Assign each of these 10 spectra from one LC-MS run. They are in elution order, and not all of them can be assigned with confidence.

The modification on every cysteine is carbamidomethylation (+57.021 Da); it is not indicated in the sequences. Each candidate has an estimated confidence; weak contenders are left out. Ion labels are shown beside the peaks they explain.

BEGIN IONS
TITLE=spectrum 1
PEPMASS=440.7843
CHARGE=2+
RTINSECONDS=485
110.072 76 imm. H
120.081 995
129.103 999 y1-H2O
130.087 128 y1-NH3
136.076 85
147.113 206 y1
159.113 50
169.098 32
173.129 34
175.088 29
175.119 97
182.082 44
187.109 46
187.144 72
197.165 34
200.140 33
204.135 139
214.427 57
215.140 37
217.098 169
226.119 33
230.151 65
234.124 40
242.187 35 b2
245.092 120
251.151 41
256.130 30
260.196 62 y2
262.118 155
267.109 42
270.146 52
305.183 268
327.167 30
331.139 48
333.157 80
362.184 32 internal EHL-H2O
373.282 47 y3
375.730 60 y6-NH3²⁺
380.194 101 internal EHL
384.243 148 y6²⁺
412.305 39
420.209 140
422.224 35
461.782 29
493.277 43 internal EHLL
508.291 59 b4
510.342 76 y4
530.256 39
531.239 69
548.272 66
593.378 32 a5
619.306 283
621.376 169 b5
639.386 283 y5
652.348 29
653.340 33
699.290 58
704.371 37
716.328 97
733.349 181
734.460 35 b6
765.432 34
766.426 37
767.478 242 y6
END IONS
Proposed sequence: IKEHLLK
Posterior probability: 0.90
PTMs: none | Theoretical neutral mass: 879.5542 Da | Neutral mass: 879.554 Da

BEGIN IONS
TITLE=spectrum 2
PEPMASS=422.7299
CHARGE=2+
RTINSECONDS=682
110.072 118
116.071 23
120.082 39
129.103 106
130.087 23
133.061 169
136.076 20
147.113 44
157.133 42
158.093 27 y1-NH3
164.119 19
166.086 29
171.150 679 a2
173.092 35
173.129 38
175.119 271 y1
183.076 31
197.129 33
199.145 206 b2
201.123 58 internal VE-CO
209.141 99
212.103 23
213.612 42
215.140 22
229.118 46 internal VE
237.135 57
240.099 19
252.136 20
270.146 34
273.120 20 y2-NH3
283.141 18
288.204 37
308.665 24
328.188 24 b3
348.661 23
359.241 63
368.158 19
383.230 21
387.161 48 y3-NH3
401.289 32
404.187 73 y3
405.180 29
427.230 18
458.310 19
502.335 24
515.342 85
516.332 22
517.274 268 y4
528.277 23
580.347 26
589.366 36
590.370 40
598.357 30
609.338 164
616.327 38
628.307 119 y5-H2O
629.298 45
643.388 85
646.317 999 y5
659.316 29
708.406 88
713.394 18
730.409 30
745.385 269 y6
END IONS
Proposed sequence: VVELNDR
Posterior probability: 0.90
PTMs: none | Theoretical neutral mass: 843.4450 Da | Neutral mass: 843.445 Da

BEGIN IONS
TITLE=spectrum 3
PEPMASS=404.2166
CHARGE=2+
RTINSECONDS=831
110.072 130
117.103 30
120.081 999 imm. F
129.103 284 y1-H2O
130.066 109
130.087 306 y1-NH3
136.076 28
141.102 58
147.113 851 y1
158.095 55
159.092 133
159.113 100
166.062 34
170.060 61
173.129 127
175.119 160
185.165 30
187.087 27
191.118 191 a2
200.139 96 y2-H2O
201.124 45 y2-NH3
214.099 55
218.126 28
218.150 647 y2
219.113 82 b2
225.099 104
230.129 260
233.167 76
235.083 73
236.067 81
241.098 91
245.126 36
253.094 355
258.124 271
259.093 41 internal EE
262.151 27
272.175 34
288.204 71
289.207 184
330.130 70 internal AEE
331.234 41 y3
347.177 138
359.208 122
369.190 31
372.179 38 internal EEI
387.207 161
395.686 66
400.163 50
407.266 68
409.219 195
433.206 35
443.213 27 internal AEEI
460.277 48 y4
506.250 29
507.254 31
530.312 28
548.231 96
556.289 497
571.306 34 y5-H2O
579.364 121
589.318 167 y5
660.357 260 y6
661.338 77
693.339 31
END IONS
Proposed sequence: FAEEIAK
Posterior probability: 0.95
PTMs: none | Theoretical neutral mass: 806.4174 Da | Neutral mass: 806.419 Da

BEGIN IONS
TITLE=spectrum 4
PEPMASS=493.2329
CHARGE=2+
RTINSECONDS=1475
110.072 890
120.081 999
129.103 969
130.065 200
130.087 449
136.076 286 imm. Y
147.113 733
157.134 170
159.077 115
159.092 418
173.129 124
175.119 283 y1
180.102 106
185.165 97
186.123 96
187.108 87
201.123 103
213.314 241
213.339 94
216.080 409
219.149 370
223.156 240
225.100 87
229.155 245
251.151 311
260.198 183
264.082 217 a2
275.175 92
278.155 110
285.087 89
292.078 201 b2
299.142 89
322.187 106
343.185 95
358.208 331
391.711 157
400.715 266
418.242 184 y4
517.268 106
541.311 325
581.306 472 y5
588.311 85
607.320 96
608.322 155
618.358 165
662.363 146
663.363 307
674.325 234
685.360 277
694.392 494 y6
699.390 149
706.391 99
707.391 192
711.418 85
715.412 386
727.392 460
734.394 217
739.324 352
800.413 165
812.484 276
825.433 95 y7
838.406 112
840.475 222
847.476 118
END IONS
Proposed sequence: CMLYGSVR
Posterior probability: 0.90
PTMs: only the fixed ones | Theoretical neutral mass: 984.4521 Da | Neutral mass: 984.451 Da

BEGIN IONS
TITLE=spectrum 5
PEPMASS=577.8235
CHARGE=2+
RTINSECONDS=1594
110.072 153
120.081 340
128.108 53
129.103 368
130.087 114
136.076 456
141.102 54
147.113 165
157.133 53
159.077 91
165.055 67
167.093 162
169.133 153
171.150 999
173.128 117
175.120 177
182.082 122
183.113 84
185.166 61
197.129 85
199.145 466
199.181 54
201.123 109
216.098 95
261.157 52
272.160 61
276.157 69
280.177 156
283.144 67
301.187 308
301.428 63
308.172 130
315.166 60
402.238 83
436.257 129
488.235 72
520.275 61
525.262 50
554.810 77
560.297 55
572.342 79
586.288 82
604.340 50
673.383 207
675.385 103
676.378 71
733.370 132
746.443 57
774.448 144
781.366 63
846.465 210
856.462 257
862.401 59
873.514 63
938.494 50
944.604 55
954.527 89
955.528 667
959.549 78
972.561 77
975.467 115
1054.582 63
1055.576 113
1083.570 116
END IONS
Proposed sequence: unknown
Neutral mass: 1153.632 Da

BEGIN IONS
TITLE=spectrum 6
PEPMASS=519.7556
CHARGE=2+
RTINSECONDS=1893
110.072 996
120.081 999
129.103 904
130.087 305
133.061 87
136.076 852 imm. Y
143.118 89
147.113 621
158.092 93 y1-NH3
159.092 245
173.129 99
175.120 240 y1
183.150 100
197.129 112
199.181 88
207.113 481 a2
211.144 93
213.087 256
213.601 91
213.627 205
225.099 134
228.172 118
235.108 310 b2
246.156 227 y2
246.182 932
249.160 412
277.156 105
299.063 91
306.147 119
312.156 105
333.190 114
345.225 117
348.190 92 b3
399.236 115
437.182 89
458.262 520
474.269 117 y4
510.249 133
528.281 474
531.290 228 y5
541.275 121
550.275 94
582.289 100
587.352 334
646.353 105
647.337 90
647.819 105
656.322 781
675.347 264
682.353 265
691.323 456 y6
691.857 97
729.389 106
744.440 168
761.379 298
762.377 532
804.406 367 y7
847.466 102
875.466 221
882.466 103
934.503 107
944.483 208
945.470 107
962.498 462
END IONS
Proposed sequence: AYLCGLDAR
Posterior probability: 0.90
PTMs: only the fixed ones | Theoretical neutral mass: 1037.4964 Da | Neutral mass: 1037.497 Da

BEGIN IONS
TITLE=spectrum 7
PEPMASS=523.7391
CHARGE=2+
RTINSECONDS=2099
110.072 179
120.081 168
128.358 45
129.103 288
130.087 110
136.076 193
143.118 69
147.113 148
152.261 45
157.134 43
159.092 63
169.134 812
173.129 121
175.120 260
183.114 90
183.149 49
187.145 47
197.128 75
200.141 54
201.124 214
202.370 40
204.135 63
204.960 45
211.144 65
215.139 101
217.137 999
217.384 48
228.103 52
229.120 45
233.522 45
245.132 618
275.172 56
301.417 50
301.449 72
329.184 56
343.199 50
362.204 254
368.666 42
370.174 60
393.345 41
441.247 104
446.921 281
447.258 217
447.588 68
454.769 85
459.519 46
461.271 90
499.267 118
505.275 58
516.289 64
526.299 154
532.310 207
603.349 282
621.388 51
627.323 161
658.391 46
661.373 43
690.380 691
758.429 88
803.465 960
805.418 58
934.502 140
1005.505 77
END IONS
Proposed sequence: no peptide assigned
Neutral mass: 1045.464 Da
A peptide near this m/z would explain some peaks: LMLSAAVSAGK [z=2] - y1 at 147.11 | y2 at 204.14 | b2 at 245.13 | y3 at 275.17 | y4 at 362.20 | y5 at 461.27 | y6 at 532.31 | y7 at 603.35 | y8 at 690.38 | y9 at 803.47 | y10 at 934.50

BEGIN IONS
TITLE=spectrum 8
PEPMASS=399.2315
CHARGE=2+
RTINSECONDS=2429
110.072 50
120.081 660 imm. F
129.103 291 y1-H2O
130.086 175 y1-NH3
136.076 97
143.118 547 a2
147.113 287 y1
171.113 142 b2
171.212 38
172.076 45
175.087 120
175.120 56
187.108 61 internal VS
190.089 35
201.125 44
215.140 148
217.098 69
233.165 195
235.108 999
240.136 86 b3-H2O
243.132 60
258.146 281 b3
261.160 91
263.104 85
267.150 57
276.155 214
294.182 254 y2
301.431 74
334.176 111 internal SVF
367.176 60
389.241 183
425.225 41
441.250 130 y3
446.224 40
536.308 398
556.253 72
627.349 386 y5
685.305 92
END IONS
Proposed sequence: AVSVFFK
Posterior probability: 0.75
Also possible: another sequence or form (prob. 0.25)
Neutral mass: 796.448 Da

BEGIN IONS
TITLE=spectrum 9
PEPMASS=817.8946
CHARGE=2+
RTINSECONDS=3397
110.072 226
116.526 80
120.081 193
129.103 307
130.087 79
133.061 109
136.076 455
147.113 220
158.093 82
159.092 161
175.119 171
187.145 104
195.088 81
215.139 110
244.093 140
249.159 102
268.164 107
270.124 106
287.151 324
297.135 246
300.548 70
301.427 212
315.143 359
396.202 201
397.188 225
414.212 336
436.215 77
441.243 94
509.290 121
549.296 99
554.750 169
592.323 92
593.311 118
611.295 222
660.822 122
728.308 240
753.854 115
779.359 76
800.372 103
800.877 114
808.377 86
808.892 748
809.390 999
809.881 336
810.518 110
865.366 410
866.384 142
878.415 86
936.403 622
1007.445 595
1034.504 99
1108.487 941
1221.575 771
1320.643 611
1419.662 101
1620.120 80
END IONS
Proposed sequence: unknown
Neutral mass: 1633.775 Da

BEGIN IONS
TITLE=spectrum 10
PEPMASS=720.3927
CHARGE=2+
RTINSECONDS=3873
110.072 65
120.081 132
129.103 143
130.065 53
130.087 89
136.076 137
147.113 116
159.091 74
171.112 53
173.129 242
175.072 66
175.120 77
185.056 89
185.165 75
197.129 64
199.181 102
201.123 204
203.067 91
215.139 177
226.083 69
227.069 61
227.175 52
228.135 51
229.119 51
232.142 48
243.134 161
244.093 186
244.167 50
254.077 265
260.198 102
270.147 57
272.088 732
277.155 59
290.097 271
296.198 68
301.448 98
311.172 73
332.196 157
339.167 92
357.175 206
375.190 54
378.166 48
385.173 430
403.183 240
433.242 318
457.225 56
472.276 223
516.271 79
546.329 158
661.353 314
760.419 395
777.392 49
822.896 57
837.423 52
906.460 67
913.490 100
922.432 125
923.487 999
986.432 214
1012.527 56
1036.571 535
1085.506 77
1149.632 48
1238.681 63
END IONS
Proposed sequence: none found
Neutral mass: 1438.771 Da
A peptide near this m/z would explain some peaks: DSSLLYVDITGQK [z=2] - y1 at 147.11 | b2 at 203.07 | b3 at 290.10 | y3 at 332.20 | b4 at 403.18 | y4 at 433.24 | y6 at 661.35 | y7 at 760.42 | y8 at 923.49 | y9 at 1036.57

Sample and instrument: The biological source of the sample is Danio rerio. Experimental condition: material: gastrointestinal tract. Peptides were produced with trypsin as the protease. Mass spectrometer: Q Exactive HF. Fragmentation method: HCD.